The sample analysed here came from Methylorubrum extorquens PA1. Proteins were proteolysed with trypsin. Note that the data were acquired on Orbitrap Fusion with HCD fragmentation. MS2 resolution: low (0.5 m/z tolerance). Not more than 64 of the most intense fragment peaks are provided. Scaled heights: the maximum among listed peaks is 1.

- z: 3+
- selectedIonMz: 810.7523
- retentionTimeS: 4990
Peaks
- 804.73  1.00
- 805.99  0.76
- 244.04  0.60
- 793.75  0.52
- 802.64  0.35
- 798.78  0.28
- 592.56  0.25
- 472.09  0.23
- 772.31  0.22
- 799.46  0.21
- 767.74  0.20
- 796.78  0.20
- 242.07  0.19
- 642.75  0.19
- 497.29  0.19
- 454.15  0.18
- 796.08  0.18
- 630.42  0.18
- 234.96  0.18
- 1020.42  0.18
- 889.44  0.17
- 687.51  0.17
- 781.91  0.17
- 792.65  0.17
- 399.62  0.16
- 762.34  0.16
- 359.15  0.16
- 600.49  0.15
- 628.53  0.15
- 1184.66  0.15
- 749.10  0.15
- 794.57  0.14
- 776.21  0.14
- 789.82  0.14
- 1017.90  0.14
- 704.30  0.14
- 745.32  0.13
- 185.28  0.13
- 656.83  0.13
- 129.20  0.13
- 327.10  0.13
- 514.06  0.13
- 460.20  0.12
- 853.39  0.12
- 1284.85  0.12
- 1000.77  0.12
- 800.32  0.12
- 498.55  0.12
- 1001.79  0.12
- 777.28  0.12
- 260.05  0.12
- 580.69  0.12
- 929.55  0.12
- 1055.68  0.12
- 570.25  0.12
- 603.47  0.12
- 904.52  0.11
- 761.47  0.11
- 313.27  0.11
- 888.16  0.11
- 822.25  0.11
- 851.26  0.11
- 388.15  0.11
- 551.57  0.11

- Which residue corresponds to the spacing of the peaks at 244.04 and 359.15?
  The residue matching the gap of 115.11 is aspartate (D), residue mass 115.03.

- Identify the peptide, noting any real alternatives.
    AAVLAAMKAPMAGVMQQMGLTDPK | 0.99

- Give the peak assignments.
  y2 at 244.04, y3 at 359.15, y4 at 460.20, y6 at 630.42, y7 at 761.47, y8 at 889.44, y15^2 at 802.64, b3 at 242.07, b6 at 497.29, b7 at 628.53, b11 at 1055.68, b13^2 at 592.56, b19^2 at 929.55, y15-H2O^2 or y15-NH3^2 at 793.75, p-H2O^3 at 804.73

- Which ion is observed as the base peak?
  At m/z 804.73: p-H2O^3, corresponding to the whole peptide after loss of water.

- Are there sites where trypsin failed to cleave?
  No cut occurred after K8, so the count is 1.

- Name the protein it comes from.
  DUF2059 domain-containing protein (KEC54_11435, A0A2N9ATA8), residues 62 to 85.

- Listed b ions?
  b3, b6, b7, b11, b13 and b19.